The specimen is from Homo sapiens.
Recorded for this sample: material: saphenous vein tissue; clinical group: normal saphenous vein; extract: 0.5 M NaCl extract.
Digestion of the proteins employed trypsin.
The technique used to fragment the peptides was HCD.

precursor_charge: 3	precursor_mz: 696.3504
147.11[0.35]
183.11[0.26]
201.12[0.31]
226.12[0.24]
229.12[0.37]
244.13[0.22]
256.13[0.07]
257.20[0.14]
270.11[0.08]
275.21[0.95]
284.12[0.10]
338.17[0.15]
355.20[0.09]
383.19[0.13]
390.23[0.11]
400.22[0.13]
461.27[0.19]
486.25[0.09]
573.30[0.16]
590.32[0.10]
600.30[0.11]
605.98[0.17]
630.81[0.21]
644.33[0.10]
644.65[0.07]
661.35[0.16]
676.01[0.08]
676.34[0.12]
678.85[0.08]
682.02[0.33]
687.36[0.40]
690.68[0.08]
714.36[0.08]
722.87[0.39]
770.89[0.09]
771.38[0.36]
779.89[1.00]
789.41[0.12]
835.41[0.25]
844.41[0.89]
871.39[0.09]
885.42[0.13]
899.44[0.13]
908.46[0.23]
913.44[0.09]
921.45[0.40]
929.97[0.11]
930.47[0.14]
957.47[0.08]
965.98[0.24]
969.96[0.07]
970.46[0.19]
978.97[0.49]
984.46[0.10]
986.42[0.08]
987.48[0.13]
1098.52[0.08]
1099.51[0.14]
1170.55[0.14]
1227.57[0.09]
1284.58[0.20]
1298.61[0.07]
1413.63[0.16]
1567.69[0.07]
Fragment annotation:
- y1, 147.11
- y2, 275.21
- y3, 390.23
- y4, 461.27
- y5, 590.32
- y6, 661.35
- y7, 789.41
- y10²⁺, 573.30
- y11²⁺, 630.81
- y12²⁺, 687.36
- y13²⁺, 722.87
- y14²⁺, 779.89
- y15²⁺, 844.41
- y16²⁺, 908.46
- y16³⁺, 605.98
- y17²⁺, 965.98
- b3, 400.22
- y2-H2O, 257.20
- y6-NH3, 644.33
- y13-NH3²⁺, 714.36
- y14-H2O²⁺, 770.89
- y14-NH3²⁺, 771.38
- y15-H2O²⁺, 835.41
- y17-NH3²⁺, 957.47
- b3-NH3, 383.19
- b4-H2O²⁺, 256.13
- a2, 244.13
- precursor-NH3³⁺, 690.68
- ID-CO internal, 201.12
- ID internal, 229.12
Match: [+43.0058]-LDKENAIDRAEQAEADKK, probability 35% or [+43.0058]-LDKENALDRAEQAEADKK, probability 35% or LDK[+43.0058]ENAIDRAEQAEADKK, probability 30%
Observed mass: 2086.029 Da